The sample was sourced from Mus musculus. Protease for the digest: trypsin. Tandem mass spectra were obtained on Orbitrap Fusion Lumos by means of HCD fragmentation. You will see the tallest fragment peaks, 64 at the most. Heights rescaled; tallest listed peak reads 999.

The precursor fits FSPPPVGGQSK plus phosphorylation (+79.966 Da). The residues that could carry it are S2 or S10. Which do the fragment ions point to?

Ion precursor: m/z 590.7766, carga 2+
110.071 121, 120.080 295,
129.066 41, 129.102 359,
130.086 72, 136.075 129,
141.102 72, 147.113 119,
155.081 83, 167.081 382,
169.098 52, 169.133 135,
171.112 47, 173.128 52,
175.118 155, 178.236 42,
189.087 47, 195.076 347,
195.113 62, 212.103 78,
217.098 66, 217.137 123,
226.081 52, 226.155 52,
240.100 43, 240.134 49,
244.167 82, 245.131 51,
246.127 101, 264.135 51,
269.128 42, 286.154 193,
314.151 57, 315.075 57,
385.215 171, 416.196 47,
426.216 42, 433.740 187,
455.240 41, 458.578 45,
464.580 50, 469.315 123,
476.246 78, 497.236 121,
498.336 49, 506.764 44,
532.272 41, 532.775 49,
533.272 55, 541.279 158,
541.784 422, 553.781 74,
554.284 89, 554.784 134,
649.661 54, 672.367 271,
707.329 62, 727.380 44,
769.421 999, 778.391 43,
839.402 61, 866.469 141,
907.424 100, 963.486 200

Take y9^2 at 433.740, y7 at 672.367 and y8 at 769.421: this evidence fits S2 and not S10. Position of the modification: S2. Written out: FS[+79.9663]PPPVGGQSK.

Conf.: very strong, 98%
Peak assignments: Imm-F (120.08) | y1-18 (129.10) | y1-17 (130.09) | y1 (147.11) | b2-98 (217.10) | b3-98 (314.15) | b2 (315.08) | y8^2 (385.22) | y9^2 (433.74) | y5 (476.25) | p-98^2 (541.78) | y7 (672.37) | y8 (769.42) | y9 (866.47)